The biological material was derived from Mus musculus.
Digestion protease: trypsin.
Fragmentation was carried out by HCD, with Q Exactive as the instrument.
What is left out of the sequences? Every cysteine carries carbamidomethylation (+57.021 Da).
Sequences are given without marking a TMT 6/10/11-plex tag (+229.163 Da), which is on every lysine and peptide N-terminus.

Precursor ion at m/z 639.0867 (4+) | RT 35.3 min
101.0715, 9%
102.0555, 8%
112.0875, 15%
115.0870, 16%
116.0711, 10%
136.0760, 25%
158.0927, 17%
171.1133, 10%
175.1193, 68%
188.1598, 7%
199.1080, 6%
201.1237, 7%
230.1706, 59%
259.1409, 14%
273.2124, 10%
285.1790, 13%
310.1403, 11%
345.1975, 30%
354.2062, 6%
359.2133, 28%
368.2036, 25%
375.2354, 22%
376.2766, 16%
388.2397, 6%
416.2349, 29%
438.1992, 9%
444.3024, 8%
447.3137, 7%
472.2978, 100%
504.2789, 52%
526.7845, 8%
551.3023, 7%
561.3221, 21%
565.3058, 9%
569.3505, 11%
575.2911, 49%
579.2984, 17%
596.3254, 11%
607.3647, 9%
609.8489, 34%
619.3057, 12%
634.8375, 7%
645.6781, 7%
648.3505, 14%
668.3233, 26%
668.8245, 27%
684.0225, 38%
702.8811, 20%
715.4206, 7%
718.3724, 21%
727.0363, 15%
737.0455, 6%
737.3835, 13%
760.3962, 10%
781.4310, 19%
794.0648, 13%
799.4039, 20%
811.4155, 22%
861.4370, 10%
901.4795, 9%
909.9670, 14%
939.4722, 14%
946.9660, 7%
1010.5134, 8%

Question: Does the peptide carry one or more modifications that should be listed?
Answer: The answer is no.

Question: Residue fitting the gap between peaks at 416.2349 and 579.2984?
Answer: The separation is 163.0635, consistent with tyrosine (Y) at residue mass 163.0633.

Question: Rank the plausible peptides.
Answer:
* DAYRPTTDADKIEDEVTR, probability 99%

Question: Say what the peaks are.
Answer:
immonium E 102.0555
immonium R-NH3 112.0875
immonium Y 136.0760
y1-NH3 158.0927
int PT-CO 171.1133
y1 175.1193
int PT 199.1080
int VT 201.1237
tag ion 230.1706
y2-NH3 259.1409
b1 345.1975
b4(2+) 368.2036
y3 375.2354
a2 388.2397
b2 416.2349
y4 504.2789
a3 551.3023
b8(2+) 575.2911
b3 579.2984
y8(2+) 609.8489
y5 619.3057
b13(3+) 645.6781
b10(2+) 668.3233
b10(2+) isotope 668.8245
b14(3+) 684.0225
y10(2+) 702.8811
int DKIE 715.4206
b4-NH3 718.3724
b15(3+) 727.0363
y17(3+) 737.0455
y17(3+) isotope 737.3835
y11(2+) 760.3962
y7 861.4370
y14(2+) 909.9670

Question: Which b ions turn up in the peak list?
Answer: b1, b2, b3, b4, b8, b10, b13, b14 and b15.

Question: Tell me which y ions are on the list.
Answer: y1, y3, y4, y5, y7, y8, y10, y11, y14 and y17.

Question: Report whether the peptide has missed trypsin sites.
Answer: 1 left uncut: after K11.

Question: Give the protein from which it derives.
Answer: Microtubule-actin cross-linking factor 1, isoforms 6/7 (Macf1, Q69ZZ9), residues 3028 to 3045.